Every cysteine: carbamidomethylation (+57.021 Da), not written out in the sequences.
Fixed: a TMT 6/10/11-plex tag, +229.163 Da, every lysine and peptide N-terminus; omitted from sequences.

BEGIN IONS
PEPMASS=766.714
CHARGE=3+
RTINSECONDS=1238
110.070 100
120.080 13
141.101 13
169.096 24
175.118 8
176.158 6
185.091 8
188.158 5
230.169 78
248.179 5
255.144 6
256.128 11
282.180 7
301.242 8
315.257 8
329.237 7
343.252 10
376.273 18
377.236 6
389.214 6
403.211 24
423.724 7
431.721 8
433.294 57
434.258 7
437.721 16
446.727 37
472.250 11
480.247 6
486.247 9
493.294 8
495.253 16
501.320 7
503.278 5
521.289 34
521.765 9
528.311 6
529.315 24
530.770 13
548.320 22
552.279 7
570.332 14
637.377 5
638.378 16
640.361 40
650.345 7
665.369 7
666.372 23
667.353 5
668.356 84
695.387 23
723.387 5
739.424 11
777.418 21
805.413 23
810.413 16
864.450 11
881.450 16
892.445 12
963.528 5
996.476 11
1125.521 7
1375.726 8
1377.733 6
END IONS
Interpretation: FGSFHSPALEDADFDGK (confidence 0.99)
Modified residues: only the fixed ones
Calculated mass: 2297.1370 Da
Intensity explained: 76%
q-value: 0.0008
Observed mass: 2297.120 Da
Residues whose order the peaks leave open: none
Interpreted peaks:
376.273,y1
433.294,y2
548.320,y3
695.387,y4
810.413,y5
881.450,y6
996.476,y7
1125.521,y8
377.236,b1
434.258,b2
521.289,b3
668.356,b4
805.413,b5
403.211,b5++
892.445,b6
446.727,b6++
495.253,b7++
530.770,b8++
503.278,b3-H2O
650.345,b4-H2O
437.721,b6-H2O++
486.247,b7-H2O++
521.765,b8-H2O++
493.294,a3
640.361,a4
777.418,a5
864.450,a6
141.101,internal PA-CO
169.096,internal PA
185.091,internal SP
256.128,internal SPA
282.180,internal PAL
110.070,immonium H
120.080,immonium F
230.169,tag ion

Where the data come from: Proteins were cut into peptides with trypsin. Fragmented by HCD.